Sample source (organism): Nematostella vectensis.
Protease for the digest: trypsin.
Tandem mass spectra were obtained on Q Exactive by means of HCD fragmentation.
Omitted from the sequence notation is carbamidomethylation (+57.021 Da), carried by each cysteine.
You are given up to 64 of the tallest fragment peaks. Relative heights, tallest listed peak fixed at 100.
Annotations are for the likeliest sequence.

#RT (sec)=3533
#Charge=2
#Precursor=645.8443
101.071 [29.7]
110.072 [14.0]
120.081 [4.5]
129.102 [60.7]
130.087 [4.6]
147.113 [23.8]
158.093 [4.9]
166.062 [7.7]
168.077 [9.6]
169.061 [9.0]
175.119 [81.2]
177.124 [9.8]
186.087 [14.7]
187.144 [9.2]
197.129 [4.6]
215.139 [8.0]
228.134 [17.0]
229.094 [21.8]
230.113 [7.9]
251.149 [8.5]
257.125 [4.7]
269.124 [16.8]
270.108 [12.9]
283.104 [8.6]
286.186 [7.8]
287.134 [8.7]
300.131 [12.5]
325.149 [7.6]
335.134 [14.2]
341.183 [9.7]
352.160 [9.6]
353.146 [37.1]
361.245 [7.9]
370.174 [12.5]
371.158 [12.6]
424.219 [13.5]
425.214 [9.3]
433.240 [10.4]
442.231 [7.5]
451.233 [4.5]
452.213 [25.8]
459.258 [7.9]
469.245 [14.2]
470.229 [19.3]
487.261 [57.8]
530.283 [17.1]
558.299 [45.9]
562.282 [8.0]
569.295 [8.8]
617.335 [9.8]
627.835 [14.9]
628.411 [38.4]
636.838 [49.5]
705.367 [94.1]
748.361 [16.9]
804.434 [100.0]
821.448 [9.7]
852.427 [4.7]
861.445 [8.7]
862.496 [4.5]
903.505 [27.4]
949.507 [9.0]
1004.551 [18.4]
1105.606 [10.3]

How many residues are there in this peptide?
The peptide is 12 residues long.

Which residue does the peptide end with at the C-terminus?
R, arginine.

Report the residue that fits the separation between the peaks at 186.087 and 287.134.
Measured gap 101.047 versus residue mass 101.048: a match to threonine (T).

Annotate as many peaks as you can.
y1 175.119
y4 487.261
y5 558.299
y6 705.367
y8 903.505
y9 1004.551
y10 1105.606
b2 186.087
b3 287.134
b2-H2O 168.077
b2-NH3 169.061
b3-H2O 269.124
b3-NH3 270.108
b4-H2O 370.174
b4-NH3 371.158
b5-H2O 469.245
b5-NH3 470.229
b6-NH3 569.295
a1 101.071
a2 158.093
precursor-H2O++ 636.838
imm. F 120.081

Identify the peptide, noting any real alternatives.
QGTTVVFAPSQR
Confidence: near certain